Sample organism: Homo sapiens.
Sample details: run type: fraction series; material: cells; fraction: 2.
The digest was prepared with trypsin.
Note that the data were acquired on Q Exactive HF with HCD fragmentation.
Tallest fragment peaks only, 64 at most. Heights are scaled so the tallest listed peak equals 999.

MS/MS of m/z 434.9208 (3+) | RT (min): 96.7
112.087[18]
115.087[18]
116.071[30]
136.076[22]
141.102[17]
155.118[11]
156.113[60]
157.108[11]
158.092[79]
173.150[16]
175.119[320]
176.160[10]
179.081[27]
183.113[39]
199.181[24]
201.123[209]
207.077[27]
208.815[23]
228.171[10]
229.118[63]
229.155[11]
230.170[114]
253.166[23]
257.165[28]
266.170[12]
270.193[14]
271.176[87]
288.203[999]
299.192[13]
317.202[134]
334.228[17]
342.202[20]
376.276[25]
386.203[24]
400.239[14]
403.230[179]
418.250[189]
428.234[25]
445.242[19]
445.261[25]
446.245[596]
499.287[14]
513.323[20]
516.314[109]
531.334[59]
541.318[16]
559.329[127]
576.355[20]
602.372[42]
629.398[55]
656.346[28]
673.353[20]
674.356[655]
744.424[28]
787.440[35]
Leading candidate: (+229.16)-SEIDLLDIR (prob. 99%)
Elemental formula: C54[13C]4H100N13[15N]O19
Calculated mass: 1301.7394 Da
Precursor error: +0.9 ppm
Explained intensity: 87%
Backbone bonds with an ion: 8 of 8
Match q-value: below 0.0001
Species: Homo sapiens
Observed mass: 1301.741 Da
Matched peaks: y1 at 175.12, y2 at 288.20, y3 at 403.23, y4 at 516.31, y5 at 629.40, y6 at 744.42, b1 at 317.20, b2 at 446.25, b3 at 559.33, b4 at 674.36, b5 at 787.44, y1-18 at 157.11, y1-17 at 158.09, y2-18 at 270.19, y2-17 at 271.18, y3-17 at 386.20, y4-17 at 499.29, b2-18 at 428.23, b3-18 at 541.32, b4-18 at 656.35, a2 at 418.25, a3 at 531.33, internal ID-28 at 201.12, internal ID at 229.12, internal IDL at 342.20, imm R-17 at 112.09, whole tag at 230.17